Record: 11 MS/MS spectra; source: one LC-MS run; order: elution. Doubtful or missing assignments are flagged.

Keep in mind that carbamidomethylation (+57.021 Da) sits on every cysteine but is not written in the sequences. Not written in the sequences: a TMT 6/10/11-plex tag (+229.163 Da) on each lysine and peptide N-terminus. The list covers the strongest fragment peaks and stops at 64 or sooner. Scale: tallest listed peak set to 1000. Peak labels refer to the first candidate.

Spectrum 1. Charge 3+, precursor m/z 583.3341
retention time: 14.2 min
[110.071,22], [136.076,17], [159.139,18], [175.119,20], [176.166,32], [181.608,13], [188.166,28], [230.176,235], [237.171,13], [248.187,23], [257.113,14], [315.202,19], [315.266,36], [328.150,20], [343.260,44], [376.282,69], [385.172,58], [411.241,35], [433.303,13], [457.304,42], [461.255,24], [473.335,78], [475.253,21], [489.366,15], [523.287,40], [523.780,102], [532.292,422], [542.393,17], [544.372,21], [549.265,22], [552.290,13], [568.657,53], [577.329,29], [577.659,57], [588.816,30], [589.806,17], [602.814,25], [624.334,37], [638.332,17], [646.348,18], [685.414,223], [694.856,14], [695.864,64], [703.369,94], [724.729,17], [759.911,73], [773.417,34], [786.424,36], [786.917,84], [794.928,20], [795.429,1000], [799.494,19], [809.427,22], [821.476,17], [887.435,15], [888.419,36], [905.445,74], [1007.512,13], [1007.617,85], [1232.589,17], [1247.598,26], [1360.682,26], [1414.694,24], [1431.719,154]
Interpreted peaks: no ion series assigned
Proposed peptide: not identified

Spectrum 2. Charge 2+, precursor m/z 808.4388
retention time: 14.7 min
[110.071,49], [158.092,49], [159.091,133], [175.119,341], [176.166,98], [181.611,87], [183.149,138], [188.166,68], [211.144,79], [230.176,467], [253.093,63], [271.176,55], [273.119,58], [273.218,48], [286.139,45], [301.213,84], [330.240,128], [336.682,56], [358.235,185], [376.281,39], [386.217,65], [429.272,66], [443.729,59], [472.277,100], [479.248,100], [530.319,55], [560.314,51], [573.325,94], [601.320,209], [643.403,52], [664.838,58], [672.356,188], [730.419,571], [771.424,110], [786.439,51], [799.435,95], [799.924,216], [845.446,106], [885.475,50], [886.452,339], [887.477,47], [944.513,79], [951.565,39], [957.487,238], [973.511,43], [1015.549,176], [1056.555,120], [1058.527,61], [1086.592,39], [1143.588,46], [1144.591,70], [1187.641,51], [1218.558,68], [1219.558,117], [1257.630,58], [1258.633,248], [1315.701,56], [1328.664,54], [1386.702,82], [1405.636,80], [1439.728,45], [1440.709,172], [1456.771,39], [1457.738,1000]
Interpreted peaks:
175.119: y1
560.314: y5
730.419: y7
845.446: y8
944.513: y9
1015.549: y10
1144.591: y11
1258.633: y12
358.235: b1
472.277: b2
601.320: b3
672.356: b4
771.424: b5
886.452: b6
957.487: b7
1056.555: b8
1143.588: b9
1257.630: b10
1328.664: b11
158.092: y1-NH3
271.176: y2-NH3
330.240: a1
573.325: a3
799.435: precursor-H2O²⁺
799.924: precursor-NH3²⁺
273.119: int(SNA)
286.139: int(AVD)
Proposed peptide: QNEAVDAVSNAIR, probability 0.99

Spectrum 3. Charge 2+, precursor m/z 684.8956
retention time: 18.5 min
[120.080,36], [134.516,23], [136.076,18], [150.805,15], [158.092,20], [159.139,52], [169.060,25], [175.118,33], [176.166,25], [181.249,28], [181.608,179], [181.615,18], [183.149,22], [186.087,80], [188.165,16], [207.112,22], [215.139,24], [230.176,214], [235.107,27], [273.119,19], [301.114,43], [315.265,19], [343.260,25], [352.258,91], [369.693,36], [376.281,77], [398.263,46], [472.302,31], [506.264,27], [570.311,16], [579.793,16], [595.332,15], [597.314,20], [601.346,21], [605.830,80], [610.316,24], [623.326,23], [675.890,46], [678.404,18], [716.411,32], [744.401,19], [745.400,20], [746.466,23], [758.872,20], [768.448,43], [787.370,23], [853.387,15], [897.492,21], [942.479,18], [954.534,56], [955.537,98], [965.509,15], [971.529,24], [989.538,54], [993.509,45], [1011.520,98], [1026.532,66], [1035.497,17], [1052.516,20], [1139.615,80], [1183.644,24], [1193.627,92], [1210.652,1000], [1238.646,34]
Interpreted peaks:
376.281: y1
768.448: y5
897.492: y6
1026.532: y7
343.260: b1
472.302: b2
601.346: b3
993.509: b7
315.265: a1
675.890: precursor-H2O²⁺
Proposed peptide: IEEALGEK, carrying a sodium ion in place of a proton (+21.982 Da) at an undetermined site, probability 0.40

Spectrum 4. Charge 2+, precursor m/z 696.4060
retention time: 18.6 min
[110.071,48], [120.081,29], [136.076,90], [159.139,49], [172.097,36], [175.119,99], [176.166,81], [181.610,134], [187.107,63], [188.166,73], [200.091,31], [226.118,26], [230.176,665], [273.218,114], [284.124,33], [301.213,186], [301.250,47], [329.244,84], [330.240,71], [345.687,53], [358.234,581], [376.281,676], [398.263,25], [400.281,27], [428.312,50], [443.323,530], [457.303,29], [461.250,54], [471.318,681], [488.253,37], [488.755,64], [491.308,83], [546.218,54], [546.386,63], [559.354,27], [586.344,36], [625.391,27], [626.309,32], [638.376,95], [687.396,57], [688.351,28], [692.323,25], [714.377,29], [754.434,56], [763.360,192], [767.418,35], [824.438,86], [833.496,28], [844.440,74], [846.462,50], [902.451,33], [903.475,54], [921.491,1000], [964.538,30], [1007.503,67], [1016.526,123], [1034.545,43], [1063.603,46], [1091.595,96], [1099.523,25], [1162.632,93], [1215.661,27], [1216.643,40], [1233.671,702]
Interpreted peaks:
376.281: y1
491.308: y2
638.376: y3
767.418: y4
824.438: y5
921.491: y6
461.250: y6²⁺
1091.595: y8
301.213: b1
358.234: b2
471.318: b3
625.391: b5
754.434: b6
1016.526: b8
903.475: y6-H2O
273.218: a1
330.240: a2
443.323: a3
687.396: precursor-H2O²⁺
284.124: int(PGE)
120.081: imm F
Proposed peptide: AGIPGEFDK, probability 0.99

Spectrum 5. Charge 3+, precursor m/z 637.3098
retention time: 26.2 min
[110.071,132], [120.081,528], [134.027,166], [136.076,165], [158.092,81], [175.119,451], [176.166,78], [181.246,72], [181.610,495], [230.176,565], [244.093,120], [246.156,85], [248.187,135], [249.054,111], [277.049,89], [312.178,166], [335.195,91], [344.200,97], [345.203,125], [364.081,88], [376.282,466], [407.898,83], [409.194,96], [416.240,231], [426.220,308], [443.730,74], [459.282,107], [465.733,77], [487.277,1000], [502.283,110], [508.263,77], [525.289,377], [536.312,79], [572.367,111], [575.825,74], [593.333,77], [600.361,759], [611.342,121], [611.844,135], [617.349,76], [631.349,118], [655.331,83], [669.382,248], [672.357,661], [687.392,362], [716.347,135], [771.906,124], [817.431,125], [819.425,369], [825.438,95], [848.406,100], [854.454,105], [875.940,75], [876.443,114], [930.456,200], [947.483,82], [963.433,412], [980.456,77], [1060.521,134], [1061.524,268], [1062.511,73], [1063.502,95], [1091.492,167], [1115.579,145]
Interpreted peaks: no ion series assigned
Proposed peptide: none found

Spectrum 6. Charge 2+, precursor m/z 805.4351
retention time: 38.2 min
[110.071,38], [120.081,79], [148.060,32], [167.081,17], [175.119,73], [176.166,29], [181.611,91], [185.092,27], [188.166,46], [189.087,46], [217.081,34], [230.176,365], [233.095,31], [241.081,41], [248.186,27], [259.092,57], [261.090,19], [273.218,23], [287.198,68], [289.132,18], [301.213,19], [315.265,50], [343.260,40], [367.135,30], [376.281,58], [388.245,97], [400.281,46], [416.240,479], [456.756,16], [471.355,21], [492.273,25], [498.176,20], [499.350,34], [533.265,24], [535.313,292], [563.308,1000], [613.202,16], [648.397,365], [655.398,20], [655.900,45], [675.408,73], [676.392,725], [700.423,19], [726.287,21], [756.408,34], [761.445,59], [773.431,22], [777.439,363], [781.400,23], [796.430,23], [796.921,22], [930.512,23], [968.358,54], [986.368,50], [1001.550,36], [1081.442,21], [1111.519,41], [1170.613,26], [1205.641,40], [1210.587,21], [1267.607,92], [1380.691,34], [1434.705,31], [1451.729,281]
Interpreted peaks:
175.119: y1
781.400: y7
1111.519: y10
1210.587: y11
1267.607: y12
343.260: b1
400.281: b2
499.350: b3
700.423: b5
930.512: b7
1001.550: b8
1205.641: b10
289.132: y2-NH3
315.265: a1
471.355: a3
796.430: precursor-H2O²⁺
796.921: precursor-NH3²⁺
120.081: imm F
Proposed peptide: IGVSNETAFGVMR, probability 0.90

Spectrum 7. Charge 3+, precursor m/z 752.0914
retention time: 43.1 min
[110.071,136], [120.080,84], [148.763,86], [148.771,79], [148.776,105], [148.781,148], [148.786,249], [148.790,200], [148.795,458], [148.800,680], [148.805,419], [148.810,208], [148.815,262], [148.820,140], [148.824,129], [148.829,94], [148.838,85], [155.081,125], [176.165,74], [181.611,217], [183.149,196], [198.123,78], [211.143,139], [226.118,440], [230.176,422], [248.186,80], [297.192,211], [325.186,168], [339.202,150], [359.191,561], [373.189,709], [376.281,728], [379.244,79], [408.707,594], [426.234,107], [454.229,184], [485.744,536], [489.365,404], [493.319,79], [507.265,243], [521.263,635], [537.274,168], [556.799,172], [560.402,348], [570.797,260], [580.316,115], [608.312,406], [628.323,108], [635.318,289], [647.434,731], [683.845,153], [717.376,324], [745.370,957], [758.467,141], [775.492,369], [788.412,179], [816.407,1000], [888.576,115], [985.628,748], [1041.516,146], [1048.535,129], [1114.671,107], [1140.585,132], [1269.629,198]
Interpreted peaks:
376.281: y1
489.365: y2
560.402: y3
647.434: y4
775.492: y5
888.576: y6
985.628: y7
493.319: y7²⁺
1114.671: y8
537.274: b2
608.312: b3
745.370: b4
373.189: b4²⁺
816.407: b5
408.707: b5²⁺
485.744: b7²⁺
1041.516: b8
521.263: b8²⁺
1140.585: b9
570.797: b9²⁺
1269.629: b10
635.318: b10²⁺
683.845: b11²⁺
758.467: y5-NH3
379.244: y5-H2O²⁺
580.316: a3
717.376: a4
788.412: a5
155.081: int(PG)
183.149: int(PL-CO)
211.143: int(PL)
226.118: int(APG)
325.186: int(PGAV)
339.202: int(PLQ)
426.234: int(PLQS)
454.229: int(PGAVE)
110.071: imm H
120.080: imm F
Proposed peptide: FCAHAPGAVEPLQSAIK, probability 0.99

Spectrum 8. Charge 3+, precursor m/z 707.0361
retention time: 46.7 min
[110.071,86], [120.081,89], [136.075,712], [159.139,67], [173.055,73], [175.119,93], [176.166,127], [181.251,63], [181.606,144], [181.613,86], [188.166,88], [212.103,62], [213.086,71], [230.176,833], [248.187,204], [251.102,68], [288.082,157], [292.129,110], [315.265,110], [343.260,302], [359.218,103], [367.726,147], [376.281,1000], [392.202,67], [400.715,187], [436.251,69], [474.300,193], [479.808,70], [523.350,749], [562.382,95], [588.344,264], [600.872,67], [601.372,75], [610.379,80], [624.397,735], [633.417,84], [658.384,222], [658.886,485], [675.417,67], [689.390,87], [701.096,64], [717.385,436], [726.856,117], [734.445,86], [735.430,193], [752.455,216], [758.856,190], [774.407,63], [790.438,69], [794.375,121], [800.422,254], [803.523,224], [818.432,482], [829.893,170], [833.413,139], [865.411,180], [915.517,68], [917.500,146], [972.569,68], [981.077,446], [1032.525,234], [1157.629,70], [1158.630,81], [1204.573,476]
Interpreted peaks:
376.281: y1
523.350: y2
624.397: y3
752.455: y4
915.517: y5
343.260: b1
474.300: b2
588.344: b3
717.385: b4
818.432: b5
917.500: b6
1032.525: b7
1204.573: b9
734.445: y4-H2O
735.430: y4-NH3
367.726: y4-H2O²⁺
800.422: b5-H2O
315.265: a1
689.390: a4
790.438: a5
173.055: int(DG)
288.082: int(DGD)
292.129: int(YQ)
120.081: imm F
136.075: imm Y
Proposed peptide: LMNETVDGDYQTFK, probability 0.99

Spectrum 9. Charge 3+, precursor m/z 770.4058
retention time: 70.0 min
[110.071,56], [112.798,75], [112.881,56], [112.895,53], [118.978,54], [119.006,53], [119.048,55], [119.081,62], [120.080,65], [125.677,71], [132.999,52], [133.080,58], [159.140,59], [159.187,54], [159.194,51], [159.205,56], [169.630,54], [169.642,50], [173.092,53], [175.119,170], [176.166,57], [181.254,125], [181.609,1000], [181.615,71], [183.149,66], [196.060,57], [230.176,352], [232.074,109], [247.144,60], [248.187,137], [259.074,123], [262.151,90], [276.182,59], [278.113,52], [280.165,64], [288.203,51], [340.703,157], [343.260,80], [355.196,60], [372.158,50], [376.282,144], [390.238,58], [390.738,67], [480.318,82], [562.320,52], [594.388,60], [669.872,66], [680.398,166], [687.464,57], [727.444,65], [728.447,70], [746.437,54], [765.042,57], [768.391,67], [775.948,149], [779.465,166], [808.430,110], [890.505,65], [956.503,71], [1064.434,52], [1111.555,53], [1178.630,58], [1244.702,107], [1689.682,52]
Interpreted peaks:
175.119: y1
288.203: y2
956.503: y8
343.260: b1
480.318: b2
276.182: b3²⁺
680.398: b4
340.703: b4²⁺
779.465: b5
390.238: b5²⁺
110.071: imm H
120.080: imm F
390.738: b5²⁺ M+1
Proposed peptide: IHAEVPLSEM(+15.99)FGYATQ(+0.98)LR via the M+1 peak, probability 0.45 or IHAEVPLSEM(+15.99)FGYATQLR via the M+2 peak, probability 0.30
Either deamidation, or the instrument picked a heavier isotope.

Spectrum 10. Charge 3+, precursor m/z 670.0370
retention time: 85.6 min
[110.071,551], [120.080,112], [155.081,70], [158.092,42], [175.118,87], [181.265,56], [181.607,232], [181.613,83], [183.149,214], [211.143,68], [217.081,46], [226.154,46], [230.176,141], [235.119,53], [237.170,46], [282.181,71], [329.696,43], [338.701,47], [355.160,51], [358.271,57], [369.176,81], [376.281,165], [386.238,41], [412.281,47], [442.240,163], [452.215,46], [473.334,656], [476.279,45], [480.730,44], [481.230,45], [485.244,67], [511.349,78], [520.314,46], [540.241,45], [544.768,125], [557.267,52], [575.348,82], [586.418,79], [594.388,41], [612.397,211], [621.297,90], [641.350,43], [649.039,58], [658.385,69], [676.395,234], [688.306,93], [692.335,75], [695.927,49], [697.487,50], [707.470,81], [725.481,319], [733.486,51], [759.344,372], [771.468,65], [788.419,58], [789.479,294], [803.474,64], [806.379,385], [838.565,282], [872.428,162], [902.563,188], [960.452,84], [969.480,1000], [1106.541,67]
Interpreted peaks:
175.118: y1
442.240: y4
557.267: y5
688.306: y6
759.344: y7
872.428: y8
969.480: y9
485.244: y9²⁺
1106.541: y10
476.279: b2
575.348: b3
676.395: b4
789.479: b5
902.563: b6
520.314: b7²⁺
158.092: y1-NH3
540.241: y5-NH3
544.768: y10-H2O²⁺
658.385: b4-H2O
725.481: b5-CH4SO
771.468: b5-H2O
838.565: b6-CH4SO
183.149: int(PI-CO)
211.143: int(PI)
235.119: int(HP)
282.181: int(PIA)
110.071: imm H
Proposed peptide: M(+15.99)VVTLIHPIAMDD(-18.01)GLR, probability 0.85

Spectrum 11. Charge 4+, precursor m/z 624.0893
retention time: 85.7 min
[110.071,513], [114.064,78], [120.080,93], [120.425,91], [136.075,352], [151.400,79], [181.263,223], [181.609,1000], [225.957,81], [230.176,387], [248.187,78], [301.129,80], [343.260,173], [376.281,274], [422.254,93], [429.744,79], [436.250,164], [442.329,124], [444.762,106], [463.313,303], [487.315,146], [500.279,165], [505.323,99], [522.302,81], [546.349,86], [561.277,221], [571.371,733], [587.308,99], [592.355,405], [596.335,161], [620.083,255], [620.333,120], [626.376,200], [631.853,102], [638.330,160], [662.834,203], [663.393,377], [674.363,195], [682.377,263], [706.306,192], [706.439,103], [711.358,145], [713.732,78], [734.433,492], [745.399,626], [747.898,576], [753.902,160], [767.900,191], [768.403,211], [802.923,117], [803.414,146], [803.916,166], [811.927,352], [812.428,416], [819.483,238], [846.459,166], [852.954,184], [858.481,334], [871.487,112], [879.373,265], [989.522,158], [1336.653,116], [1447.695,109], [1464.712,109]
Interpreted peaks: no ion series assigned
Proposed peptide: unknown

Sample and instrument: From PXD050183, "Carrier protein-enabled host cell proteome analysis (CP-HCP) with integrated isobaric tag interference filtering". Organism: Escherichia coli. Recorded for this sample: strain: DH5-alpha; material: cell lysate digest; medium: LB broth. Proteolytic enzyme: trypsin. Run on Orbitrap Fusion, fragmented with HCD.